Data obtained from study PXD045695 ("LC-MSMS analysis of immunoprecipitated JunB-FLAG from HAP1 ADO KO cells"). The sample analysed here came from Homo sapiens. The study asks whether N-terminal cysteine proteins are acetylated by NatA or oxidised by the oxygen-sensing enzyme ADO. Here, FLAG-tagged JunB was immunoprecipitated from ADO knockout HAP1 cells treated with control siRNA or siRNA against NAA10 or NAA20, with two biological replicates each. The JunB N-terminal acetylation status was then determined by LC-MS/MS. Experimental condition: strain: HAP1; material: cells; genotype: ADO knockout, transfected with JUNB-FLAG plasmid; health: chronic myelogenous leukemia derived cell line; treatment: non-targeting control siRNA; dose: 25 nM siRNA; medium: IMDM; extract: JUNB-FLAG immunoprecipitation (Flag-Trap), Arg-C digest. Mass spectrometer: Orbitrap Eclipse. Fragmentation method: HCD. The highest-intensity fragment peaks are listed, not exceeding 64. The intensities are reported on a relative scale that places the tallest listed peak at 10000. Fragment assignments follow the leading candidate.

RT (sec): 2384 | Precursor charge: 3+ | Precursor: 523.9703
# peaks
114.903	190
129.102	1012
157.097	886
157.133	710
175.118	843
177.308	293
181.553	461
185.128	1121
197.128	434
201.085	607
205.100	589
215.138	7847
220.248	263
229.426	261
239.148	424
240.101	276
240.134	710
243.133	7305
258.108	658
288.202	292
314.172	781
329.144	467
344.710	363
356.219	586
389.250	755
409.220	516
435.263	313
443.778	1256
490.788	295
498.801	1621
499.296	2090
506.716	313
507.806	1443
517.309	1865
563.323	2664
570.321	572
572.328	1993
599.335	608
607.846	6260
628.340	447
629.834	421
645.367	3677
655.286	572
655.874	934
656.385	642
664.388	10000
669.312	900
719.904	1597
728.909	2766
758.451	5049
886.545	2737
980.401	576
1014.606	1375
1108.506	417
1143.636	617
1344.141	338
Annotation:
m/z 175.118: y1
m/z 288.202: y2
m/z 389.250: y3
m/z 517.309: y4
m/z 645.367: y5
m/z 758.451: y6
m/z 886.545: y7
m/z 443.778: y7^2
m/z 1014.606: y8
m/z 507.806: y8^2
m/z 572.328: y9^2
m/z 607.846: y10^2
m/z 664.388: y11^2
m/z 728.909: y12^2
m/z 243.133: b2
m/z 356.219: b3
m/z 499.296: y4-H2O
m/z 628.340: y5-NH3
m/z 435.263: y7-NH3^2
m/z 498.801: y8-H2O^2
m/z 563.323: y9-H2O^2
m/z 599.335: y10-NH3^2
m/z 655.874: y11-NH3^2
m/z 719.904: y12-H2O^2
m/z 215.138: a2
m/z 157.133: LA-CO internal
m/z 185.128: LA internal
m/z 201.085: AE internal
m/z 258.108: EQ internal
m/z 314.172: ELA internal
m/z 329.144: AEQ internal
Putative IDs:
1) LELAEQKLQQTLR | very strong
PTMs: none; Elemental formula: C68H120N20O22; Precursor mass error: +0.3 ppm; Protein's organism: Homo sapiens